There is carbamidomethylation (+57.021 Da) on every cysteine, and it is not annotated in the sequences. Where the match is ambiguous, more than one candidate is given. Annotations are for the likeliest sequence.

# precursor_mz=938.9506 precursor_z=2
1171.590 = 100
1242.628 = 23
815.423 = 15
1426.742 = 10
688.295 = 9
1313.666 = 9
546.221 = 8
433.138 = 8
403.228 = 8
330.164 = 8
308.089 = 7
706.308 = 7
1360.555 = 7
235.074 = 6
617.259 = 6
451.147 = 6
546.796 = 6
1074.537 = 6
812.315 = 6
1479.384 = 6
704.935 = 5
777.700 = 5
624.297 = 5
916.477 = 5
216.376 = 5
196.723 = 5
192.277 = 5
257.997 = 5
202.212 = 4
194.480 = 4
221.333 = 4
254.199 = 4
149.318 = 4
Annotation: {"235.074": "b2+", "330.164": "int SEL", "403.228": "y3+", "433.138": "b4-H2O+", "451.147": "b4+", "546.221": "b5-H2O+", "617.259": "b6-H2O+", "688.295": "b7-H2O+", "706.308": "b7+", "815.423": "y7+", "916.477": "y8+", "1074.537": "y10+", "1171.590": "y11+", "1242.628": "y12+", "1313.666": "y13+", "1426.742": "y14+"}
Peptide call: SM(ox)SELAAPGTTPSLDEVR [99%]
Mods: oxidation on M2
Calculated mass: 1875.8884 Da
Mass error: -0.9 ppm
Backbone bonds with an ion: 9 of 17
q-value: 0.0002
Order not shown by the fragments: S1-M2, S3-E4, G9-T10, P12-D15, E16-R18

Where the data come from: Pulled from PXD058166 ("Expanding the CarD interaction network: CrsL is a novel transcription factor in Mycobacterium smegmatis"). The sample originates from Mycolicibacterium smegmatis. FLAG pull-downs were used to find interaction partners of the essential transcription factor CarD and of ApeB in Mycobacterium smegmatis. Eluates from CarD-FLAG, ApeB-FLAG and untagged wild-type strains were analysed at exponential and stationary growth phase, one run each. Conditions of this sample: material: cells; genotype: wild type (untagged); time: stationary phase (24 h); medium: Middlebrook 7H9 with 0.2% glycerol and 0.05% Tween 80; extract: anti-FLAG immunoprecipitation eluate. The proteins were cleaved with trypsin. Instrument = Orbitrap Fusion Lumos; fragmentation = HCD.